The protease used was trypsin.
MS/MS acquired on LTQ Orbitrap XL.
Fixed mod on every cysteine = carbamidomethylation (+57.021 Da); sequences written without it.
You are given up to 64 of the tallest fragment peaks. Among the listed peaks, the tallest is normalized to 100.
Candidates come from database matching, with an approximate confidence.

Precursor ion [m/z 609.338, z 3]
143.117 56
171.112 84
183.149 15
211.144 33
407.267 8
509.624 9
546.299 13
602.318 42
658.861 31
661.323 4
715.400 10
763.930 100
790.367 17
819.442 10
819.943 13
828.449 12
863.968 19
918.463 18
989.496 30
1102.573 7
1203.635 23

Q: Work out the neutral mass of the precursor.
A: Result 1824.992 Da; calc: (m/z − 1.00728) × 3.

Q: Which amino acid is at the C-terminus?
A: Arginine, symbol R.

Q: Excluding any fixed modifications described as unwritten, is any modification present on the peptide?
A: No, none.

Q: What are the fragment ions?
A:
y5	546.299
y6	661.323
y7	790.367
y8	918.463
y9	989.496
y10	1102.573
y11	1203.635
y11++	602.318
y12++	658.861
y13++	715.400
y14++	763.930
y14+++	509.624
y15++	828.449
y16++	863.968
b2	171.112
y15-H2O++	819.442
y15-NH3++	819.943
a2	143.117
int. PL-CO	183.149
int. PL	211.144

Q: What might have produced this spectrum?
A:
1. VAEPLITLAKEDSVANR, 0.99